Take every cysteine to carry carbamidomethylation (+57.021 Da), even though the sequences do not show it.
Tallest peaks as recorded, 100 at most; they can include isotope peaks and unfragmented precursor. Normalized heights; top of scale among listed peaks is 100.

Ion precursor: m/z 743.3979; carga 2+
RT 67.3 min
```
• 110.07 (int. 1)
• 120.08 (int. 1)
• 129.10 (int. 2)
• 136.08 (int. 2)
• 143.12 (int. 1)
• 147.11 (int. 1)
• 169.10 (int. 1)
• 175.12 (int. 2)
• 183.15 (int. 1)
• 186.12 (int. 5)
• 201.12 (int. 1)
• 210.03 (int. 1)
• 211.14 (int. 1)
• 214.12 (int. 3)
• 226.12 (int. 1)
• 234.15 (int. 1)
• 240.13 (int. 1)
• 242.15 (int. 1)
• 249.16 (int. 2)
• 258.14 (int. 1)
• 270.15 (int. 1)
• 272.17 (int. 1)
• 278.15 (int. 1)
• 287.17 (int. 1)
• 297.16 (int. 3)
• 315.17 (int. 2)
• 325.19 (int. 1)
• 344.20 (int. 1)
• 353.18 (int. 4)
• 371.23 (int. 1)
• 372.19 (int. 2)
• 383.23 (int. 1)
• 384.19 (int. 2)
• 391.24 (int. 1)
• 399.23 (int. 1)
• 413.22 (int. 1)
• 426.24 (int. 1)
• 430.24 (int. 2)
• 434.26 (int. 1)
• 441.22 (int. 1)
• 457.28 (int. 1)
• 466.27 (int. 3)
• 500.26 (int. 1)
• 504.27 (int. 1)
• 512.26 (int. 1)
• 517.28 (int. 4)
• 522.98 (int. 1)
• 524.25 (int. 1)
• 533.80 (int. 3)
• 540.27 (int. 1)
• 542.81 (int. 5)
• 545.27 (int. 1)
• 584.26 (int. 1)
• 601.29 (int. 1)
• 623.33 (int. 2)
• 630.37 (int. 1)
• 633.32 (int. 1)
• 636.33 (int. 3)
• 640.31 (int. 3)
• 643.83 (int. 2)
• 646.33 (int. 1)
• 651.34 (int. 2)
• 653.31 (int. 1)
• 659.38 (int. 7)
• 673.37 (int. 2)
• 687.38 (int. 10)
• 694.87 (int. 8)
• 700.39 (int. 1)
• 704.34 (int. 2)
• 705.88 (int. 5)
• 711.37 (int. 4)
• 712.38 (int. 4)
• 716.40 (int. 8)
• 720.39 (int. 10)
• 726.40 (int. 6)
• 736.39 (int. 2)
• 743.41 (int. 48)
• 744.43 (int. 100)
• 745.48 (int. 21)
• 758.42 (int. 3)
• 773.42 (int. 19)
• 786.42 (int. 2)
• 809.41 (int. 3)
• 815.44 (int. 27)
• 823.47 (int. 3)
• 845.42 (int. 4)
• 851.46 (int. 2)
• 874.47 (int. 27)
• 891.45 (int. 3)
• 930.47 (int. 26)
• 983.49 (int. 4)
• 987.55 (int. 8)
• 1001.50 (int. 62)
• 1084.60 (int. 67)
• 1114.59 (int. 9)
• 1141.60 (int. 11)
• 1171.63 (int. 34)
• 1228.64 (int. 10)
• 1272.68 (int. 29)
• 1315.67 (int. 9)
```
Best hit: NVTSPLTGGPQSLSK (confidence 99%)
Chemical formula: C63H108N18O23 | Calculated monoisotopic mass: 1484.7835 Da | Precursor mass error: -1.5 ppm | Source protein: Putative collagen alpha-1(III) chain, related protein (BN1205_097300, A0A125YIJ7) | Protein positions: 2584-2598 | Precursor neutral mass: 1484.781 Da
Annotation:
y1-H2O 129.10
y1 147.11
int(PL-CO) 183.15
a2 186.12
int(VT) 201.12
int(PL) 211.14
b2 214.12
int(PQ) 226.12
y2 234.15
a3 287.17
b3-H2O 297.16
b3 315.17
b4-H2O 384.19
int(TSPL) 399.23
int(PQSL) 426.24
y4 434.26
y11-H2O(2+) 533.80
y11(2+) 542.81
y6 659.38
y7 716.40
y8 773.42
b9-H2O 809.41
y9 874.47
y10 987.55
y11 1084.60
y12 1171.63
y13 1272.68

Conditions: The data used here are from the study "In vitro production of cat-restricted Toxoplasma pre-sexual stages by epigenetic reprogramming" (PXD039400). Species in the dataset: Homo sapiens and Toxoplasma gondii RH. Recorded for this sample: strain: RH AP2XII-1 mAID / AP2XI-2 mAID; material: infected human foreskin fibroblast cells; genotype: AP2XII-1 and AP2XI-2 conditional double knockdown (auxin-inducible degron); treatment: indole-3-acetic acid (AP2 depletion); time: 48 h; medium: DMEM with 10% fetal bovine serum. The proteins had been digested by trypsin. MS instrument: Q Exactive HF.